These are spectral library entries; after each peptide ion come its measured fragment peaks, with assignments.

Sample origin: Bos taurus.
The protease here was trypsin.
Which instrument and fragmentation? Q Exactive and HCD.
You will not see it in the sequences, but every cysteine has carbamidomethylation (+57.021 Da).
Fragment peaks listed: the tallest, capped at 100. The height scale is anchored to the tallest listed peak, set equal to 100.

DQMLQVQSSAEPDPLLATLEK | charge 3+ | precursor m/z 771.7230
1096.633;100% = y10
810.439;67%
809.937;60%
884.548;60% = y8
263.139;58%
235.146;56%
244.093;53% = b2
866.494;50%
1026.570;49%
809.439;47%
234.124;46%
632.343;46%
375.135;42% = b3
213.087;42%
865.479;42%
963.460;42%
548.817;41% = y10^2+
1281.675;41%
717.322;40%
816.386;34%
964.447;30%
442.776;30% = y8^2+
147.113;29% = y1
715.345;29% = b6
242.150;28%
478.741;28%
201.124;27%
262.119;27%
1452.781;26% = y14-H2O
948.498;25%
956.477;24%
1280.683;23%
304.008;23%
1026.060;23%
1166.614;23%
358.162;23%
863.448;22%
588.287;22%
303.968;21%
215.138;21%
976.538;21%
911.439;20%
211.144;20%
862.442;19%
258.147;19% = y2-H2O
912.993;19%
488.215;19% = b4
1372.555;18%
998.536;18%
561.334;17% = y5
616.279;17% = b5
844.399;17%
790.951;17%
159.076;17%
183.149;17%
808.932;17%
373.187;16%
213.160;16%
873.463;16%
1073.520;16%
145.098;16%
159.091;16%
980.572;16%
764.454;15%
1165.641;15%
913.469;15% = y17^2+
207.113;15%
760.909;15%
843.404;15% = b7
1371.551;15%
589.284;15%
185.166;15%
1230.585;15%
1067.536;14%
228.135;14%
999.581;14% = y9
947.992;14%
667.672;14%
175.119;14%
540.290;14%
243.135;14%
490.290;13% = y4
877.408;13%
773.374;13%
627.853;13%
173.129;13%
665.410;13%
229.119;13%
675.406;13%
791.430;12%
656.346;12%
715.466;12%
187.143;12%
614.425;12%
795.461;12%
564.218;12%
549.326;12%
201.088;12%
698.349;12%
341.217;12% = int(LQV)
Est. probability: 0.99

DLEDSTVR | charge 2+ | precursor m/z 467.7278
706.329;100% = y6
201.123;94% = a2
777.353;57%
673.326;43%
304.161;41%
337.166;40%
577.293;40% = y5
159.077;37%
605.267;30%
233.165;25%
462.267;25% = y4
447.231;20%
175.119;19% = y1
229.118;18% = b2
576.274;15%
419.188;14%
216.079;13%
688.321;12% = y6-H2O
230.114;11%
380.175;9%
759.345;9%
272.171;8%
693.320;8%
183.113;7%
197.129;7%
215.139;7%
173.092;7%
383.176;6%
199.108;6%
185.092;6%
227.102;5%
147.113;5%
213.122;4%
689.314;4% = y6-NH3
145.097;4%
415.694;4%
303.980;4%
358.654;4%
694.340;3%
579.277;3%
848.392;3%
141.102;3%
353.662;3%
375.234;3% = y3
716.305;3%
294.625;3%
159.091;3%
331.161;3%
274.188;3% = y2
822.362;3%
225.123;3%
261.159;3%
303.137;3%
286.150;3%
290.141;3%
668.290;3%
313.149;2%
319.197;2%
156.103;2%
158.093;2% = y1-NH3
377.158;2%
260.140;2%
288.134;2%
659.346;2%
476.227;2%
662.283;2%
243.133;2%
559.279;2% = y5-H2O
326.658;2%
155.081;2%
450.202;2%
204.134;2%
199.180;2%
637.295;2%
760.332;2% = b7
565.302;2%
213.087;2%
765.353;2%
710.422;2%
245.076;2%
389.179;2%
786.370;2%
397.134;1%
459.718;1%
171.076;1%
287.135;1%
545.245;1%
184.096;1%
636.286;1%
829.404;1%
244.165;1%
257.160;1% = y2-NH3
226.121;1%
820.396;1%
630.335;1%
173.128;1%
402.165;1%
561.272;1%
550.264;1%
141.066;1%
Est. probability: 0.99